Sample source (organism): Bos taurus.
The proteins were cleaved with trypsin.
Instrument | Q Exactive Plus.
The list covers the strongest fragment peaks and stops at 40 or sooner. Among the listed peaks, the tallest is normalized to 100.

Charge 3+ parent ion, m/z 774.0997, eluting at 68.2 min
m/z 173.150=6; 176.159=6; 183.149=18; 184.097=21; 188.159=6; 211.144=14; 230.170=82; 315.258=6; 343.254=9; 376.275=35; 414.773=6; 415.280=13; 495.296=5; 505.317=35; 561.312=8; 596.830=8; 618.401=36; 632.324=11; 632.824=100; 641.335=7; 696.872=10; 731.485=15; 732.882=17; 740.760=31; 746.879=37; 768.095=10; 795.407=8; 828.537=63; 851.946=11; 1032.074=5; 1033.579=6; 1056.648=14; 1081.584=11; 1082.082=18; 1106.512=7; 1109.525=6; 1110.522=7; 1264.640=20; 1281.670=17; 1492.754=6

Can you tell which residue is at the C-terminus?
K, that is, lysine.

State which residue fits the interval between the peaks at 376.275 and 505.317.
The difference is 129.042, which corresponds to glutamate (E), residue mass 129.043.

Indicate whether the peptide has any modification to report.
Yep: a TMT 6/10/11-plex tag on the N-terminus, a TMT 6/10/11-plex tag on K2, carbamidomethylation on C4, carbamidomethylation on C5, succinylation on K7 and a TMT 6/10/11-plex tag on K12.

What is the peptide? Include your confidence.
* [TMT6plex]-LK[TMT6plex]EC[Carbamidomethyl]C[Carbamidomethyl]DK[Succinyl]PLLEK[TMT6plex] - highly likely, 90%

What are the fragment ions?
376.275: y1 +K[TMT6plex], 505.317: y2 +E, 618.401: y3 +L, 731.485: y4 +L, 828.537: y5 +P, 414.773: y5++, 1056.648: y6 +K[Succinyl], 343.254: b1 +[TMT6plex]-L, 415.280: b3++ +K[TMT6plex]E, 495.296: b4++ +C[Carbamidomethyl], 1264.640: b6 +C[Carbamidomethyl]D, 632.824: b6++, 1492.754: b7 +K[Succinyl], 746.879: b7++, 795.407: b8++ +P, 851.946: b9++ +L, 315.258: a1, 768.095: p-H2O+++, 183.149: internal PL-CO, 211.144: internal PL, 230.170: intact tag

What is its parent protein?
Albumin (ALB, P02769), residues 298 to 309.

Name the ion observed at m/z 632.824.
That's b6++ at m/z 632.824, in other words the first 6 residues (LKECCD), charge 2+.